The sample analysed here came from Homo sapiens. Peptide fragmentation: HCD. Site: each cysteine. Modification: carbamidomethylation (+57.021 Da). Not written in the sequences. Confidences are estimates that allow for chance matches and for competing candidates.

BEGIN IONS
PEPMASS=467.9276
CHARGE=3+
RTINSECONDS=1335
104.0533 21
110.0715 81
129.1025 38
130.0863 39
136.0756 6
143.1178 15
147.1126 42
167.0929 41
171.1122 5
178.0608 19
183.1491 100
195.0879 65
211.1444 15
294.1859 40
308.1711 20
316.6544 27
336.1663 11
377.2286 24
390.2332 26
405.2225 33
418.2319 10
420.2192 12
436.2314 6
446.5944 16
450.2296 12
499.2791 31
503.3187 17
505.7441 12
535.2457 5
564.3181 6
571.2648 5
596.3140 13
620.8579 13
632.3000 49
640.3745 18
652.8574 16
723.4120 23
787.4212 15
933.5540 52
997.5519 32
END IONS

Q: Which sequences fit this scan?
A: PIGHPIM(+15.99)HLSGVK
Chance of being right: 99%

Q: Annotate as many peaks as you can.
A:
immonium M 104.05
immonium H 110.07
y1-H2O 129.10
y1-NH3 130.09
int IG-CO 143.12
y1 147.11
int GH-CO 167.09
int IG 171.11
a2 183.15
int GH 195.09
b2 211.14
int IGH 308.17
a4 377.23
y4 390.23
b4 405.22
precursor-CH4SO³⁺ 446.59
b8²⁺ 450.23
y9²⁺ 499.28
y5 503.32
y11-CH4SO²⁺ 564.32
y11²⁺ 596.31
y12-CH4SO²⁺ 620.86
y6 640.37
y12²⁺ 652.86
y7-CH4SO 723.41
y7 787.42
y9-CH4SO 933.55
y9 997.55

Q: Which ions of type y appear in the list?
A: y1, y4, y5, y6, y7, y9, y11 and y12.

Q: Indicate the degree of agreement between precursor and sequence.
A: The theoretical value, m/z 467.9272, yields a relative error of +0.8 ppm.

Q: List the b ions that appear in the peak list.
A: b2, b4 and b8.

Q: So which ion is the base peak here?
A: The peak at m/z 183.1491 comes from a2, that is, the first 2 residues (PI), charge 1+, minus CO.